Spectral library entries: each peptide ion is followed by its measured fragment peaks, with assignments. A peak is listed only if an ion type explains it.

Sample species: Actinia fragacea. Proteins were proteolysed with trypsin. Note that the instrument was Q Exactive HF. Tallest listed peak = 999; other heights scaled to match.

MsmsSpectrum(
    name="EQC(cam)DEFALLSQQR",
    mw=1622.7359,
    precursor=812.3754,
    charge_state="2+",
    productMz=[101.071,102.055,120.081,133.043,175.118,240.097,241.082,245.077,258.107,276.064,303.176,400.126,405.105,431.235,515.153,518.266,631.348,644.194,744.432,791.265,815.469,962.537,1091.582,1206.605,1366.636],
    ab=[171,169,139,240,224,332,112,93,233,224,93,257,254,129,283,999,852,281,706,108,827,624,287,407,572],
    ion=["Q immonium","a1","F immonium","C(cam) immonium","y1","b2-H2O","b2-NH3","internal-DE","b2","internal-C(cam)D","y2","b3-H2O","internal-C(cam)DE","y3","b4-H2O","y4","y5","b5-H2O","y6","b6-H2O","y7","y8","y9","y10","y11"]
)
ID confidence: confident, 99%

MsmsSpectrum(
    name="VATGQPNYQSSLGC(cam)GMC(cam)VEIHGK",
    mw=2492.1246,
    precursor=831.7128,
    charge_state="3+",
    productMz=[101.071,110.071,136.075,143.117,159.076,171.112,173.091,186.087,204.133,212.102,272.159,287.134,341.192,358.172,375.164,439.228,454.275,457.239,503.222,583.315,682.382,842.415,973.455,1018.948,1030.477,1190.511,1247.527,1360.607,1447.638,1534.676],
    ab=[324,206,196,439,214,531,192,172,304,402,273,457,824,288,273,221,314,324,347,402,176,433,237,999,479,223,857,184,182,289],
    ion=["Q immonium","H immonium","Y immonium","a2","internal-TG","b2","internal-AT","internal-GQ","y2","internal-PN","b3","internal-TGQ","y3","internal-ATGQ","internal-PNY","b5-H2O","y4","b5","internal-QPNY","y5","y6","y7","y8","y18^2","y9","y10","y11","y12","y13","y14"]
)
ID confidence: confident, 99%